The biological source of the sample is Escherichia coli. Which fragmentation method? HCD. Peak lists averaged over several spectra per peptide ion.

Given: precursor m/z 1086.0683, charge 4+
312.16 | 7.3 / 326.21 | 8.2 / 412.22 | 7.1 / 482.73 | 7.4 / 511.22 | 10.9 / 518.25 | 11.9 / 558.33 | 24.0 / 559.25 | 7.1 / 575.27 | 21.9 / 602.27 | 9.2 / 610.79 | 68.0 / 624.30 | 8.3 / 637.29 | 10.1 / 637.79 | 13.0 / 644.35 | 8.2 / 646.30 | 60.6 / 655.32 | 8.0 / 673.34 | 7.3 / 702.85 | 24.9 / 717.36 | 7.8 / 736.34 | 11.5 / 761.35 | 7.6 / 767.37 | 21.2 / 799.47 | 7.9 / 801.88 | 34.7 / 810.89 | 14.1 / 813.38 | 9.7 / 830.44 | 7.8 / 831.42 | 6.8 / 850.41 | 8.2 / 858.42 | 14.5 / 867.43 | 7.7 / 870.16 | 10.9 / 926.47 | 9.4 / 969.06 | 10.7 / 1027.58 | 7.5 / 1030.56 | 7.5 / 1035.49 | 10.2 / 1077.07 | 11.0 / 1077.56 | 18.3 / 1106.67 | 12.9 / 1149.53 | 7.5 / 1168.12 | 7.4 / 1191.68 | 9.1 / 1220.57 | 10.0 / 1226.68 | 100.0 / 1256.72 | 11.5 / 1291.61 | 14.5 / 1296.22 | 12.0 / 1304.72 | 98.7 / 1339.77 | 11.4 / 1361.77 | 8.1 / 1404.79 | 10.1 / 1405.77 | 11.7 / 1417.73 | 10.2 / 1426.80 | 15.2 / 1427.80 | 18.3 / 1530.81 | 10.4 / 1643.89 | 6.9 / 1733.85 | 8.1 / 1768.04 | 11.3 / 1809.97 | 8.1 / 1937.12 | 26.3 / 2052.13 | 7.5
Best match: HHQAYVNNANAALESLPEFANLPVEELITKLDQLPADKK
ID confidence: 90%
Could also be: none
Mods: none; Chemical formula: C194H306N52O61; Monoisotopic mass: 4340.2441 Da; Matched intensity: 61%
Annotation: 412.22 internal PADK | 482.73 b8^2+ | 518.25 b9^2+ | 558.33 y5 | 559.25 internal PEFAN | 575.27 b10^2+ | 602.27 b11-17^2+ | 610.79 b11^2+ | 637.29 b5 | 637.79 b12-17^2+ | 646.30 b12^2+ | 702.85 b13^2+ | 767.37 b14^2+ | 799.47 y7 | 801.88 b15-18^2+ | 810.89 b15^2+ | 850.41 b7 | 858.42 b16-18^2+ | 867.43 b16^2+ | 870.16 y23^3+ | 969.06 y17^2+ | 1027.58 y9 | 1035.49 b9 | 1149.53 b10 | 1191.68 y21^2+ | 1220.57 b11 | 1256.72 y11 | 1291.61 b12 | 1296.22 y23-17^2+ | 1304.72 y23^2+ | 1404.79 y25^2+ | 1733.85 b16 | 1937.12 y17